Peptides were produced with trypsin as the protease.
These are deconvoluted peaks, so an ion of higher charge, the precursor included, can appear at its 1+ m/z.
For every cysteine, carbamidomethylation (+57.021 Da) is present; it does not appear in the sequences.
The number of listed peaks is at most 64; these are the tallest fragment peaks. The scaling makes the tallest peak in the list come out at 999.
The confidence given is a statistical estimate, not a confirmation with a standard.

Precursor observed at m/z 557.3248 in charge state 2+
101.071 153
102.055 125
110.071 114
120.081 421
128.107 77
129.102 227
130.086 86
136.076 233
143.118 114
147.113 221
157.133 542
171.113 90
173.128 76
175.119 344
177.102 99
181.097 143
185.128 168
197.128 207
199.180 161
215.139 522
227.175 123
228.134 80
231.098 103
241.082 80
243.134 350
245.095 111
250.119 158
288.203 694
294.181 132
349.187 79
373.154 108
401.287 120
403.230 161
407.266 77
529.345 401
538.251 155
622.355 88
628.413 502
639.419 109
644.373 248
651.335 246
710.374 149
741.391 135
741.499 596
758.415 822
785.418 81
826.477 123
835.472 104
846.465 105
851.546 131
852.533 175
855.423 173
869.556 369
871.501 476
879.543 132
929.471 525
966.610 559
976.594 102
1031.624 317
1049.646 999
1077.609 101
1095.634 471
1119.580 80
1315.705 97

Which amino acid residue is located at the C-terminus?
Arginine, symbol R.

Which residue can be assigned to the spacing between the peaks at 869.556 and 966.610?
Difference 97.054, in line with proline (P) (residue mass 97.053).

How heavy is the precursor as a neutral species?
Applying (m/z − 1.00728) × 2 yields 1112.635 Da.

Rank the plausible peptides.
M(ox)PQLVQIIR 99%

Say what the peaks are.
175.12 is y1, 288.20 is y2, 401.29 is y3, 529.35 is y4, 628.41 is y5, 741.50 is y6, 869.56 is y7, 966.61 is y8, 245.10 is b2, 373.15 is b3, 852.53 is y7-17, 181.10 is b2-64, 101.07 is imm Q

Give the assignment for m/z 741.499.
It is y6 at m/z 741.499: the last 6 residues (LVQIIR), charge 1+.

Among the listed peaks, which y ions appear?
y1, y2, y3, y4, y5, y6, y7 and y8.

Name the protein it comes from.
Transcription factor GTE7-like (LOC104211428, A0A1U7VAB2, Nicotiana sylvestris), residues 438 to 446 (other genes whose proteins hold it: 5).

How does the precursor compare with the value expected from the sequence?
Calculation gives m/z 557.3261, hence an error of -2.3 ppm.